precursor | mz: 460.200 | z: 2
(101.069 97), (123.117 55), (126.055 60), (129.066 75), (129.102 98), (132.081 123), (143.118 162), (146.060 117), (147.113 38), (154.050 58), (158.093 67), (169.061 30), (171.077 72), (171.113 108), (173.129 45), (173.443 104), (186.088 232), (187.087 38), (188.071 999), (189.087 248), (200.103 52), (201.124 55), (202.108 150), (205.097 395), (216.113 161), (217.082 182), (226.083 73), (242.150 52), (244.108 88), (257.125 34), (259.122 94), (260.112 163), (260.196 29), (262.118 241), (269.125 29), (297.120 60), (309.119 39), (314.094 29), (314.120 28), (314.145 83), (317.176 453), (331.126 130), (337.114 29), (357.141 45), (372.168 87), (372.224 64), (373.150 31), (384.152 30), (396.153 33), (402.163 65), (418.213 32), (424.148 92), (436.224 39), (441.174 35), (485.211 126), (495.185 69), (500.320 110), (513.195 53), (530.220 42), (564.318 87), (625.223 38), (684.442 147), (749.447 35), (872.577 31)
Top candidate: SENAGAQGW
Confidence: firm, 99%
Calculated mass: 918.3832 Da | Bonds covered: 6 of 8 | Source protein: Antigen peptide transporter 1 (TAP1, Q03518) | Order taken from the database: S1-E2, G5-A6
Peak assignments:
(101.069 97) (n/a), (123.117 55) (n/a), (126.055 60) (n/a), (129.066 75) (n/a), (129.102 98) (n/a), (132.081 123) (n/a), (143.118 162) (n/a), (146.060 117) (n/a), (147.113 38) (n/a), (154.050 58) (n/a), (158.093 67) (n/a), (169.061 30) (n/a), (171.077 72) (n/a), (171.113 108) (n/a), (173.129 45) (n/a), (173.443 104) (n/a), (186.088 232) (n/a), (187.087 38) (y1-H2O), (188.071 999) (n/a), (189.087 248) (a2), (200.103 52) (AGA internal), (201.124 55) (n/a), (202.108 150) (n/a), (205.097 395) (y1), (216.113 161) (n/a), (217.082 182) (b2), (226.083 73) (n/a), (242.150 52) (n/a), (244.108 88) (y2-H2O), (257.125 34) (GAQ internal), (259.122 94) (n/a), (260.112 163) (n/a), (260.196 29) (n/a), (262.118 241) (y2), (269.125 29) (n/a), (297.120 60) (n/a), (309.119 39) (n/a), (314.094 29) (n/a), (314.120 28) (n/a), (314.145 83) (NAGA internal), (317.176 453) (n/a), (331.126 130) (b3), (337.114 29) (n/a), (357.141 45) (n/a), (372.168 87) (y3-H2O), (372.224 64) (n/a), (373.150 31) (y3-NH3), (384.152 30) (b4-H2O), (396.153 33) (n/a), (402.163 65) (b4), (418.213 32) (n/a), (424.148 92) (n/a), (436.224 39) (n/a), (441.174 35) (b5-H2O), (485.211 126) (n/a), (495.185 69) (n/a), (500.320 110) (n/a), (513.195 53) (b6-NH3), (530.220 42) (b6), (564.318 87) (n/a), (625.223 38) (n/a), (684.442 147) (n/a), (749.447 35) (n/a), (872.577 31) (n/a)

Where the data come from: The biological source of the sample is Homo sapiens. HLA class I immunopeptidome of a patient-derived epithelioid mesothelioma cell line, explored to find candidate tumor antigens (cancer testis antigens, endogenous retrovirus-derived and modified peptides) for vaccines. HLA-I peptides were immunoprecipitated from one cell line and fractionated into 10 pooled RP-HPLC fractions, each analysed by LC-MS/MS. The workflow contained no protease digestion step. Measurements were performed with Orbitrap Fusion as the instrument.